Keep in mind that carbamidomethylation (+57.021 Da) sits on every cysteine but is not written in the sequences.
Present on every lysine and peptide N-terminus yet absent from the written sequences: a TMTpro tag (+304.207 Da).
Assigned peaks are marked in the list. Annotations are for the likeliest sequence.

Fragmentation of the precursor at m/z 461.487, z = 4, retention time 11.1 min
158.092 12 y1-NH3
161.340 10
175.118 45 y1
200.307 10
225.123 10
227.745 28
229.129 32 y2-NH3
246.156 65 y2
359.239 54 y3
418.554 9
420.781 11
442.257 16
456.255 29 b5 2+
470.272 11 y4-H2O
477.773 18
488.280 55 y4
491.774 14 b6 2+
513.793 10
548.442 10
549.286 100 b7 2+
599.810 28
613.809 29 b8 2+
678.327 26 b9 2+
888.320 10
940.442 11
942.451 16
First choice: HRPSEADEEELAR
Probability correct: 0.99
Monoisotopic mass: 1841.9192 Da
Intensity explained: 71%
Backbone bonds with an ion: 8 of 12
Protein: AP-3 complex subunit delta-1 (AP3D1, O14617)
Residues: 655-667
Species: Homo sapiens
Neutral mass: 1841.919 Da
Order not shown by the fragments: H1-E5

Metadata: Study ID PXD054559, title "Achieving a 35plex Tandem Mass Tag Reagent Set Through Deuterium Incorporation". Derived from Homo sapiens. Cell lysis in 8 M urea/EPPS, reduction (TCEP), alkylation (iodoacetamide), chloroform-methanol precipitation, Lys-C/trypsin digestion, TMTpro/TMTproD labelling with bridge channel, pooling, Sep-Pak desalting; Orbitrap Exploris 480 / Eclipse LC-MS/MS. Sample conditions: material: cells. enzyme=trypsin. The fragmentation method was HCD.